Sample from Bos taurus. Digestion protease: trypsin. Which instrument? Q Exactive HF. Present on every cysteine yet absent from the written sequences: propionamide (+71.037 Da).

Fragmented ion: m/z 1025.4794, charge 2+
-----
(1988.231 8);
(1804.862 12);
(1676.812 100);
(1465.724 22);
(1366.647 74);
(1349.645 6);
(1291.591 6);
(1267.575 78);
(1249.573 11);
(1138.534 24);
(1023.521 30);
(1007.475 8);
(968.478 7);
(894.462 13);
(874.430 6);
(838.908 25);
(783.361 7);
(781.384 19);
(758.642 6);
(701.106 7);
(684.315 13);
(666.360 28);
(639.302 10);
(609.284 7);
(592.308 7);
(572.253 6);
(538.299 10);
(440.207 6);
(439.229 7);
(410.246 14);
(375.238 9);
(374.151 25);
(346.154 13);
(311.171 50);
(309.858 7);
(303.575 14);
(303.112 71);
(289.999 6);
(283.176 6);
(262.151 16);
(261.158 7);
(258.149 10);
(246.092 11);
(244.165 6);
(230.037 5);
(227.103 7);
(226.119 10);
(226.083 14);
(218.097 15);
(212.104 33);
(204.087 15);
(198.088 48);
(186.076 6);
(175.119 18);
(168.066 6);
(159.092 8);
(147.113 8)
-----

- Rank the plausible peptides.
  ACGAPNVVEDEIDQYLSR
Confidence: 99%

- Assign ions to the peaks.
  {"175.119": "y1+", "262.151": "y2+", "375.238": "y3+", "538.299": "y4+", "666.360": "y5+", "781.384": "y6+", "894.462": "y7+", "1023.521": "y8+", "1138.534": "y9+", "1267.575": "y10+", "1366.647": "y11+", "1465.724": "y12+", "1676.812": "y14+", "838.908": "y14++", "874.430": "y15++", "1804.862": "y16+", "246.092": "b2+", "303.112": "b3+", "374.151": "b4+", "684.315": "b7+", "1249.573": "y10-H2O+", "1349.645": "y11-NH3+", "218.097": "a2+", "346.154": "a4+", "212.104": "int PN", "226.119": "int GAP", "311.171": "int PNV"}

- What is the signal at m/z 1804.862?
  The signal at m/z 1804.862 corresponds to y16+, namely the last 16 residues (GAPNVVEDEIDQYLSR), charge 1+.

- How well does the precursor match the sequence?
  The theoretical value, m/z 1025.4809, yields a relative error of -1.5 ppm.

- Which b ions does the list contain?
  b2, b3, b4 and b7.

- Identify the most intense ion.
  m/z 1676.812 is y14+: the last 14 residues (PNVVEDEIDQYLSR), charge 1+.